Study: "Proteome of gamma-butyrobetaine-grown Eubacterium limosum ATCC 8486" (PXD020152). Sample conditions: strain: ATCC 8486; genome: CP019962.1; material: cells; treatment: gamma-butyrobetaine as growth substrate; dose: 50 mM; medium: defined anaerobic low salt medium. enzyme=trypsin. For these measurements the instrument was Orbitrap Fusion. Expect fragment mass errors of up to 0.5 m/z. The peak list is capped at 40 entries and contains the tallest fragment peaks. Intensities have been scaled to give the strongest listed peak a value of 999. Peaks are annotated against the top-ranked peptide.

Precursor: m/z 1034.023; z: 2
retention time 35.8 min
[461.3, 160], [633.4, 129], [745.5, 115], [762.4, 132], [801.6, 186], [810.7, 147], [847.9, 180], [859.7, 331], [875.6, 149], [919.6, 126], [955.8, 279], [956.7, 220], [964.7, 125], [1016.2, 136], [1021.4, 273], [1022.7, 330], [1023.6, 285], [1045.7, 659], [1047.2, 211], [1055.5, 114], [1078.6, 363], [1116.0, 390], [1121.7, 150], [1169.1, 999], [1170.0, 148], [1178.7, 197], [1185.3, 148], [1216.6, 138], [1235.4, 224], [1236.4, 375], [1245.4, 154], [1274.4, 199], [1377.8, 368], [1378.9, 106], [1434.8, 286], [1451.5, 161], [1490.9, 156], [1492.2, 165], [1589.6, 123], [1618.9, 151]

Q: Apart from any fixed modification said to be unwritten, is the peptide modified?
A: The answer is no.

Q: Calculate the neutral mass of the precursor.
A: Neutral mass: 2066.031 Da; formula: (m/z − 1.00728) × 2.

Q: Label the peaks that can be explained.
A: 461.3 = y4, 633.4 = y6, 762.4 = y7, 875.6 = y8, 1022.7 = y9, 1377.8 = y12, 1490.9 = y13, 1618.9 = y14, 859.7 = y15^2+, 1045.7 = b9, 1434.8 = b12, 745.5 = y7-NH3, 1378.9 = y12 M+1

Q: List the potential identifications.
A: {"EGYVQIQNIFLETAANEK": 0.99}

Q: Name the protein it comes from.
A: Rubrerythrin family protein (B2M23_05680, A0AAC9QSX9), residues 37 to 54.

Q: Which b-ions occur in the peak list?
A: b9 and b12.

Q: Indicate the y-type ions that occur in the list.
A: y4, y6, y7, y8, y9, y12, y13, y14 and y15.